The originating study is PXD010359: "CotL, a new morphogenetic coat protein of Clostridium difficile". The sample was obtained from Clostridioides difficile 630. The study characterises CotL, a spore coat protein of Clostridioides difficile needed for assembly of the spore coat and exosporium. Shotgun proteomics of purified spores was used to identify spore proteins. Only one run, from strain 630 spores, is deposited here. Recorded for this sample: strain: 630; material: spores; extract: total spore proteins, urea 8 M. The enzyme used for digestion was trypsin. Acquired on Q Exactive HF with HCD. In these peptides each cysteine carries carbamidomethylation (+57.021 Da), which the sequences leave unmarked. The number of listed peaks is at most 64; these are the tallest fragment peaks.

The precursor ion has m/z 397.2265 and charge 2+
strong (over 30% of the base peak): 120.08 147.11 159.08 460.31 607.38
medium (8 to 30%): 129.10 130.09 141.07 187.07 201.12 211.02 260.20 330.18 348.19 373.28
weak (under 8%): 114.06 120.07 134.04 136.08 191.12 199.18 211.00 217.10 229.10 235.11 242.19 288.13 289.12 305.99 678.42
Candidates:
1. DAFSLIK: 0.99
Modifications: none | Formula: C37H60N8O11 | Calculated mass: 792.4382 Da | Protein: Polymer-forming cytoskeletal (CD630_28470, Q183T2) | Residues: 183-189 | Order not shown by the fragments: none
Ion assignments: 147.11 = y1, 260.20 = y2, 373.28 = y3, 460.31 = y4, 607.38 = y5, 678.42 = y6, 187.07 = b2, 129.10 = y1-H2O, 130.09 = y1-NH3, 159.08 = a2, 201.12 = internal SL, 217.10 = internal FS-H2O, 235.11 = internal FS, 330.18 = internal FSL-H2O, 348.19 = internal FSL, 120.08 = immonium F